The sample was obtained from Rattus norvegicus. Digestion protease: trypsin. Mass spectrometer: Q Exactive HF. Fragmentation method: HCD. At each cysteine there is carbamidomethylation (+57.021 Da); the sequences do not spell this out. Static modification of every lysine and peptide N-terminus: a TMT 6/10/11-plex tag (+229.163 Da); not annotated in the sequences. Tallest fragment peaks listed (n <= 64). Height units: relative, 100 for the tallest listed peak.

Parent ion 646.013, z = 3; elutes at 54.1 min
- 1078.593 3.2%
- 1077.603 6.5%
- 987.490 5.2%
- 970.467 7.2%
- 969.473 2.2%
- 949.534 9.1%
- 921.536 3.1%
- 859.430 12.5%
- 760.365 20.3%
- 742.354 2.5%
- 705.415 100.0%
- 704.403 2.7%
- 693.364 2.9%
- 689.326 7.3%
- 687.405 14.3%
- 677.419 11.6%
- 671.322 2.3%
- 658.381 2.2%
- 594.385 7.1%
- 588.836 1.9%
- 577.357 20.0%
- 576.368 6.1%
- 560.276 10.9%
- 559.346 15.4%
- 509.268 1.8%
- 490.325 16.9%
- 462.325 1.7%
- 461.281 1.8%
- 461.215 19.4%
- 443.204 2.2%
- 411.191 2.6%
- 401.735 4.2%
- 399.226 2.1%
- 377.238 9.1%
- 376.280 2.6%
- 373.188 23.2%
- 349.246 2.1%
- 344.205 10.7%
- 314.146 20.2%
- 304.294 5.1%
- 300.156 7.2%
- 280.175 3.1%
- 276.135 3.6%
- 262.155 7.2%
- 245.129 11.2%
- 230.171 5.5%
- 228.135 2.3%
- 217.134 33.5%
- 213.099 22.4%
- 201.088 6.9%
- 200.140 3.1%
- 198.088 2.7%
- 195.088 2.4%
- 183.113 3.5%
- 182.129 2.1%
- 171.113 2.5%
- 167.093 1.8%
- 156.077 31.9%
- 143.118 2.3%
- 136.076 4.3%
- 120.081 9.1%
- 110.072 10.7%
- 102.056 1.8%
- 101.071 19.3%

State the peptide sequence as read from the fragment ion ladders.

Precursor at m/z 646.013 and 3+, hence neutral mass 1935.017 Da.

y-ion series, C-terminus onward, starting at 19.018 (water plus a proton):
y1 156.077: +137.059 = H
y2 213.099: +57.022 = G
y3 314.146: +101.047 = T
y4 461.215: +147.069 = F
y6 689.326: +228.111 = a mass that would fit D + L/I, or E + V, or M + P
y7 760.365: +71.039 = A
y8 859.430: +99.065 = V
y9 987.490: +128.060 = Q
MH+ exceeds the last y ion by 948.53, corresponding to a stretch that the mass alone does not identify

b ladder, starting at 1.007 for a proton, read from the N-terminus:
b1 377.238: +376.231 = F with the terminal +229.16
b2 490.325: +113.087 = L/I
b3 577.357: +87.032 = S
b4 705.415: +128.058 = Q
b6 949.534: +244.119 = a mass that would fit F + P, or L/I + M
b7 1077.603: +128.069 = Q

So far the sequence reads FLSQ[244.119]QVA[228.111]FTGH, with masses in place of the unread parts. Any L could be I.

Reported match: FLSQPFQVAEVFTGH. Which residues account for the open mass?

- PF: calculated 244.121, observed 244.119
- EV: calculated 228.111, observed 228.111
The whole peptide comes to 1935.009 Da, against 1935.017 measured.

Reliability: 99%
Fragment ions: 101.071 is immonium Q; 102.056 is immonium E; 110.072 is immonium H; 120.081 is immonium F; 143.118 is internal VA-CO; 156.077 is y1; 171.113 is internal VA; 195.088 is y2-H2O; 200.140 is internal QV-CO; 201.088 is internal AE; 213.099 is y2; 217.134 is internal PF-CO; 228.135 is internal QV; 230.171 is cleaved tag; 245.129 is internal PF; 276.135 is internal FQ; 300.156 is internal VAE; 314.146 is y3; 349.246 is a1; 373.188 is internal QPF; 377.238 is b1; 399.226 is internal VAEV; 443.204 is y4-H2O; 461.215 is y4; 462.325 is a2; 490.325 is b2; 559.346 is b3-H2O; 577.357 is b3; 671.322 is y6-H2O; 677.419 is a4; 687.405 is b4-H2O; 689.326 is y6; 705.415 is b4; 742.354 is y7-H2O; 760.365 is y7; 859.430 is y8; 921.536 is a6; 949.534 is b6; 969.473 is y9-H2O; 970.467 is y9-NH3; 987.490 is y9; 1077.603 is b7